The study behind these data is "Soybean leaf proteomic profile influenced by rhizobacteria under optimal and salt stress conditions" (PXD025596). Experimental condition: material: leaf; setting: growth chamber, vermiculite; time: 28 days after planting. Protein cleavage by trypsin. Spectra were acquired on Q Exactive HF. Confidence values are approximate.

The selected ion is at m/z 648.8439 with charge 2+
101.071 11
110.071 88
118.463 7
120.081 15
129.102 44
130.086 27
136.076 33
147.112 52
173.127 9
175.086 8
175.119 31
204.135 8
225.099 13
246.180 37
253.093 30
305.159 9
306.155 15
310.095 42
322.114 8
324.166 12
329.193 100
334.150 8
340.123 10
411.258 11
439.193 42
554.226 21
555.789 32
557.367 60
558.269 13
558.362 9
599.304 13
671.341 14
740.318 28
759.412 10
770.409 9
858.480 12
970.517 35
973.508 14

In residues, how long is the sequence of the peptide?
It contains 12 residues.

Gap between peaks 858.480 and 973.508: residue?
The separation is 115.028, consistent with aspartate (D) at residue mass 115.027.

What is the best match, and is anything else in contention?
1. VSHDVSDPTLVK 99%

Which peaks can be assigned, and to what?
110.071: immonium H, 129.102: y1-H2O, 130.086: y1-NH3, 147.112: y1, 225.099: int(SH), 246.180: y2, 253.093: int(HD), 306.155: b3-H2O, 322.114: int(SHD-H2O), 324.166: b3, 340.123: int(SHD), 411.258: int(PTLV), 439.193: b4, 555.789: y10++, 557.367: y5, 599.304: y11++, 740.318: b7, 759.412: y7, 858.480: y8, 973.508: y9

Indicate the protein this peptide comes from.
Bet v I/Major latex protein domain-containing protein (LOC100499973, C6SYW1), residues 124 to 135.

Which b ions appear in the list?
b3, b4 and b7.

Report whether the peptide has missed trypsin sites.
Zero missed sites.